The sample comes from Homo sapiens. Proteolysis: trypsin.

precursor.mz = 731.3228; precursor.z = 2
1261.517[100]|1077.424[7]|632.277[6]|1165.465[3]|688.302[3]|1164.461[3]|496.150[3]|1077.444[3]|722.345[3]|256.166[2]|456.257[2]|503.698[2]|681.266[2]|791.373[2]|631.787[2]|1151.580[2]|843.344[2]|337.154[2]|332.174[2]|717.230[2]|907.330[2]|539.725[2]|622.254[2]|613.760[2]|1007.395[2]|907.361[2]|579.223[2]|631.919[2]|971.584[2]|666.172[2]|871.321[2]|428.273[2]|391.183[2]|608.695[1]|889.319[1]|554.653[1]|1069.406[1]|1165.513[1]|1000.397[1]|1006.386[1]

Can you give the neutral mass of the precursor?
Multiplying (m/z − 1.00728) by 2 gives a neutral mass of 1460.631 Da.

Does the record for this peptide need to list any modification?
Yes, report phosphorylation on Y7 and carbamidomethylation on C8.

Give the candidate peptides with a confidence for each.
SLPSAVY[Phospho]C[Carbamidomethyl]IEDK 99%

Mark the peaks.
391.183 y3, 503.698 y7^2+, 622.254 y10-H2O^2+, 889.319 y6-H2O, 907.330 y6, 1006.386 y7, 1077.424 y8, 1164.461 y9, 1165.465 y9 M+1, 1261.517 y10

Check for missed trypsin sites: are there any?
The peptide contains none.

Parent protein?
U4/U6.U5 tri-snRNP-associated protein 1 (SART1, O43290), residues 667 to 678.